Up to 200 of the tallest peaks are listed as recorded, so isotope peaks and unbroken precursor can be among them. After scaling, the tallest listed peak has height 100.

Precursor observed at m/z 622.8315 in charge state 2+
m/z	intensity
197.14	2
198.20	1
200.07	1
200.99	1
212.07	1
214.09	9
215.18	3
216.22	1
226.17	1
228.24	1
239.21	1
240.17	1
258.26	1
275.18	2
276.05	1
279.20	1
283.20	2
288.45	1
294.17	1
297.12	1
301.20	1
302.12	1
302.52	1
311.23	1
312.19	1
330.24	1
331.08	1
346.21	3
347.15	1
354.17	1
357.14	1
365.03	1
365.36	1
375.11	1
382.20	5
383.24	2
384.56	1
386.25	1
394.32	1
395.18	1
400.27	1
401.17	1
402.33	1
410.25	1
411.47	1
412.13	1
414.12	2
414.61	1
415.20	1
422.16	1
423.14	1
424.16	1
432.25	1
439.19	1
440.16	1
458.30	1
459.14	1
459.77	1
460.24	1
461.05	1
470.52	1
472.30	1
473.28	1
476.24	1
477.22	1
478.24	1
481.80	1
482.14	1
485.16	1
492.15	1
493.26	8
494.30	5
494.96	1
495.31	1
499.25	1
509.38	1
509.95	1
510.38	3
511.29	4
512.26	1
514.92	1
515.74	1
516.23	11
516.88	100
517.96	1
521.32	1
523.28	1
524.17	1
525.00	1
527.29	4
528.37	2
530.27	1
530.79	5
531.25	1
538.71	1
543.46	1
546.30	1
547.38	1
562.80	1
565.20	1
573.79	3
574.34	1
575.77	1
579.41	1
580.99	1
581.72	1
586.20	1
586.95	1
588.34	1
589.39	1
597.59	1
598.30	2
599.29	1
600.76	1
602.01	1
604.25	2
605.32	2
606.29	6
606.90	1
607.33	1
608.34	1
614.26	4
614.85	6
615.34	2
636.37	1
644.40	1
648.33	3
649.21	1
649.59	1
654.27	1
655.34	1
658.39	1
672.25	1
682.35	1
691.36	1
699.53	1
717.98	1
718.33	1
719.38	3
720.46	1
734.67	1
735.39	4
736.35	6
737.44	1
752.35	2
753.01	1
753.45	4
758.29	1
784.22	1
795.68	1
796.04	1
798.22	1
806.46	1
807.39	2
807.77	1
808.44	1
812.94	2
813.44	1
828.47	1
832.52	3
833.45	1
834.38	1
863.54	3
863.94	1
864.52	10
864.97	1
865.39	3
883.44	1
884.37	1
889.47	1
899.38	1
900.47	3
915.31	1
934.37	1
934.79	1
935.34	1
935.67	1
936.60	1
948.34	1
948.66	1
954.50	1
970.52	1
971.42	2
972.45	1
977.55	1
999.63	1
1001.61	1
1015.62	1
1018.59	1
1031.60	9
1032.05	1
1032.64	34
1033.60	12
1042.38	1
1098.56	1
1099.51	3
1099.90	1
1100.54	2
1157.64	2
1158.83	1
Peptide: VNPAGALEFAQK
Match probability: 0.99
Not ruled out: none in contention
Modified residues: none
Calculated monoisotopic mass: 1243.6561 Da
Precursor error: -6.1 ppm
Bond coverage: 5 of 11
Source protein: Clathrin heavy chain linker core motif domain-containing protein (AB1Y20_005213, A0AB34J3M4)
Protein positions: 530-541
Organism: Prymnesium parvum
Precursor neutral mass: 1243.648 Da
Residues the ladder does not order: V1-N2, P3-A4, G5-A6, L7-E8, A10-K12
Peak annotations:
- y3, 346.21
- y4, 493.26
- y8, 863.54
- y10, 1031.60
- y10++, 516.23
- b2, 214.09
- b4, 382.20
- b6, 510.38
- b8, 752.35
- y5-H2O, 604.25
- b7-NH3, 606.29

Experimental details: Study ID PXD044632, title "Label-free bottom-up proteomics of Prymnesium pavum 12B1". Sampled organism(s): Prymnesium parvum. Recorded for this sample: strain: 12B1; material: lyophilized cell pellet; extract: tryptic peptides (urea/SDS lysate). The enzyme used for digestion was trypsin. Acquired on Orbitrap Fusion with CID. MS2 resolution: low (0.5 m/z tolerance).